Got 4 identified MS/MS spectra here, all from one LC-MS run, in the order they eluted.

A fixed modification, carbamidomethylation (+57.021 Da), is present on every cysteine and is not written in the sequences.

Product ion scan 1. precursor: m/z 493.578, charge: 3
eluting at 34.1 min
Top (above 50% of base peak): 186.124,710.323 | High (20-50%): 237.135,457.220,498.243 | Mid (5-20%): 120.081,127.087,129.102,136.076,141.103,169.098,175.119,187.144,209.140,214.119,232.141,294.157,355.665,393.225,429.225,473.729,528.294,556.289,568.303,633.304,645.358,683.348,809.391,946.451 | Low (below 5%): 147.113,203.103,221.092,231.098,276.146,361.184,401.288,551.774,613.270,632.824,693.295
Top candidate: NVYGVHVPDHEGR [confident, 99%]
Explained peaks: y6 710.323, a2 186.124, y4 498.243, int YGVH 457.220, int VH 237.135, y7 809.391, int GVH 294.157, int VH-CO 209.140, imm Y 136.076, y1 175.119, y2 232.141, b2 214.119, y8 2+ 473.729, y11 2+ 633.304, y8 946.451, y6 2+ 355.665, int GVHV 393.225, y3 361.184, y5 613.270, y6-NH3 693.295, y10 2+ 551.774, int YG 221.092

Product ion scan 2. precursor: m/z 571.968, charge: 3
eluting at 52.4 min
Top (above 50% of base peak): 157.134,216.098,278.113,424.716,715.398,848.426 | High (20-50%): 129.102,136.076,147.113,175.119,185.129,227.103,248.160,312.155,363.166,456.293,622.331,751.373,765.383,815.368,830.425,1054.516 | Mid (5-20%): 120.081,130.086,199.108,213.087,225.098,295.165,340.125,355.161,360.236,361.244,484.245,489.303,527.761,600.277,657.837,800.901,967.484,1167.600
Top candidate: LASQFLSHDPEQLTK [confident, 99%]
Explained peaks: y6 715.398, a2 157.134, int SQ 216.098, b2 185.129, y9 1054.516, y2 248.160, y1-H2O 129.102, y1 147.113, y7 830.425, int SQF 363.166, int PE 227.103, y13 2+ 765.383, int PEQ 355.161, y8 967.484, y14 2+ 800.901, int SHD 340.125, imm F 120.081, y3 361.244, y1-NH3 130.086, y10 1167.600, y11 2+ 657.837, int PE-CO 199.108, y8 2+ 484.245, int SH 225.098, int DP 213.087, y4 489.303, y9 2+ 527.761

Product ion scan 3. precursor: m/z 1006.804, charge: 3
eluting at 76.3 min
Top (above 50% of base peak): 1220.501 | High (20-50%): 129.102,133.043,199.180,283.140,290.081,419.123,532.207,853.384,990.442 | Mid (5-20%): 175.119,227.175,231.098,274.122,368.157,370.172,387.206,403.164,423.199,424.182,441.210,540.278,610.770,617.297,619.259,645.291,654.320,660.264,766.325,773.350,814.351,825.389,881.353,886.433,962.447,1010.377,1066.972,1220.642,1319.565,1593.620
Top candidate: ILCEELGAPANSAVNCVPLEDFGGHHPD [probable, 90%]
Explained peaks: int CEE 419.123, int PAN 283.140, int LCEE 532.207, imm C(cam) 133.043, a2 199.180, b3 387.206, int PANSA 441.210, b5 645.291, y7 766.325, int PANSAV 540.278, b8 886.433, y2 231.098, b2 227.175, y3 368.157, int PANS 370.172, y6 619.259, y8 881.353, y11 2+ 610.770, y20 2+ 1066.972, int LCE 403.164, a5 617.297

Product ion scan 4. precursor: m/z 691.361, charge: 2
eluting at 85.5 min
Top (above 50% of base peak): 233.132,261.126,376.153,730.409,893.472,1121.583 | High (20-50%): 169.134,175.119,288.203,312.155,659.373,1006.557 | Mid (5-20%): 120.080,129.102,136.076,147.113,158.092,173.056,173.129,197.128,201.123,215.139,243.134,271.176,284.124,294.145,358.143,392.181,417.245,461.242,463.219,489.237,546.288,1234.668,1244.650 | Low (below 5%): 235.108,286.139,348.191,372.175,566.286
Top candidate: M[+15.9949]LDIYAIEELR [confident, 99%]
Explained peaks: y7 893.472, a2 233.132, y9 1121.583, b3 376.153, y6 730.409, b2 261.126, y8 1006.557, y2 288.203, y1 175.119, y5 659.373, b3-CH4SO 312.155, y4 546.288, imm Y 136.076, y3 417.245, b2-CH4SO 197.128, y10 1234.668, int IE-CO 215.139, a4 461.242, int IE 243.134, b4 489.237, int DIYA 463.219, y2-NH3 271.176, int DIY 392.181, y1-NH3 158.092, b3-H2O 358.143, int IEE 372.175, int IYA 348.191, int YA 235.108

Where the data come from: Species of origin: Homo sapiens. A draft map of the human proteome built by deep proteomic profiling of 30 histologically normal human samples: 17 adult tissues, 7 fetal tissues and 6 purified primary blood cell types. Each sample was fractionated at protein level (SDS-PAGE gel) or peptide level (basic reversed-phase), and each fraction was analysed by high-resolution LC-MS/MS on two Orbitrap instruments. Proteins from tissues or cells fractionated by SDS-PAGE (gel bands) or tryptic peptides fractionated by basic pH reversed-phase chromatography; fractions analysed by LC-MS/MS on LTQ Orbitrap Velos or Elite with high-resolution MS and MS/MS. The sample: clinical group: histologically normal; time: fetal; material: liver; extract: basic reversed-phase peptide fractionation; method: basic reversed-phase fractionation, LTQ Orbitrap Elite; fraction: 32. Acquired with HCD fragmentation.